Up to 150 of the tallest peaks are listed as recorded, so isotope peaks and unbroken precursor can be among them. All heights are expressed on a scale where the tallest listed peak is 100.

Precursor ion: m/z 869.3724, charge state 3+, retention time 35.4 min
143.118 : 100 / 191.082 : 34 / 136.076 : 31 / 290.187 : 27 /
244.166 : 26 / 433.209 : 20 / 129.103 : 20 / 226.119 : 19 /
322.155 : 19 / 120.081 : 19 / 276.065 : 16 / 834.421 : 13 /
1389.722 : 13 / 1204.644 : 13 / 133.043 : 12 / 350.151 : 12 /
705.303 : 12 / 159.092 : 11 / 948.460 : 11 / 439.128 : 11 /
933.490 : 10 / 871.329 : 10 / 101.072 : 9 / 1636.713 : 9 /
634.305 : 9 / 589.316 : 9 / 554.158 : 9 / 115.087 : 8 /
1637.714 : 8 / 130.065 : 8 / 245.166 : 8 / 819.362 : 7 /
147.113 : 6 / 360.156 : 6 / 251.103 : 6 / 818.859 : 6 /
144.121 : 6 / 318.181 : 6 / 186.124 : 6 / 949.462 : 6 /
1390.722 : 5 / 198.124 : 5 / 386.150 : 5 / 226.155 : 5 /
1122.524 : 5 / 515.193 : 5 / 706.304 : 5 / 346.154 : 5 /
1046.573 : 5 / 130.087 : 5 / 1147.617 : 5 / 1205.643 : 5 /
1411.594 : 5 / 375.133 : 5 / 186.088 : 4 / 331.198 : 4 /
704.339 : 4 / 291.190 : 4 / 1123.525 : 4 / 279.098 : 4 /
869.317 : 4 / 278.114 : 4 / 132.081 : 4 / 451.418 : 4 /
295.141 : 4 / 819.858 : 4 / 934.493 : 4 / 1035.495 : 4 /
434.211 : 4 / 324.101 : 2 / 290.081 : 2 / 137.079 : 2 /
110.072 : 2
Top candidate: [Carbamidomethyl]-LFDYC[Carbamidomethyl]DVPQC[Carbamidomethyl]ESSPFDC[Carbamidomethyl]GKPK, 0.70
Fragment matches: 101.072 [imm(Q)] | 120.081 [imm(F)] | 129.103 [y1-H2O] | 130.087 [y1-NH3] | 133.043 [imm(C(cam))] | 136.076 [imm(Y)] | 137.079 [imm(Y) isotope] | 143.118 [a1] | 144.121 [a1 isotope] | 147.113 [y1] | 186.124 [int. GK] | 198.124 [int. PQ-CO] | 226.119 [int. PQ] | 226.155 [y2-H2O] | 244.166 [y2] | 251.103 [int. DY-CO] | 276.065 [int. C[Carbamidomethyl]D] | 279.098 [int. DY] | 290.081 [int. C[Carbamidomethyl]E] | 290.187 [a2] | 291.190 [a2 isotope] | 318.181 [b2] | 324.101 [int. YC[Carbamidomethyl]] | 346.154 [int. C[Carbamidomethyl]GK] | 360.156 [int. PFD] | 375.133 [int. C[Carbamidomethyl]DV] | 386.150 [int. PQC[Carbamidomethyl]] | 433.209 [b3] | 434.211 [b3 isotope] | 439.128 [int. DYC[Carbamidomethyl]] | 515.193 [int. PQC[Carbamidomethyl]E] | 554.158 [int. DYC[Carbamidomethyl]D] | 589.316 [y5] | 704.339 [y6] | 705.303 [int. PFDC[Carbamidomethyl]GK] | 706.304 [int. PFDC[Carbamidomethyl]GK isotope] | 818.859 [y14 2+] | 819.362 [y14 2+ isotope] | 819.858 [y14 2+ 2nd isotope] | 871.329 [b6] | 948.460 [y8] | 949.462 [y8 isotope] | 1035.495 [y9] | 1122.524 [y10] | 1123.525 [y10 isotope] | 1411.594 [y12] | 1636.713 [y14] | 1637.714 [y14 isotope]

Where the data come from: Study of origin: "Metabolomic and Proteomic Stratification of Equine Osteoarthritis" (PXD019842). The analysed material came from Equus caballus. The sample: material: synovial fluid; extract: native (no depletion). Cleavage enzyme: trypsin. The peptides were measured on Q Exactive.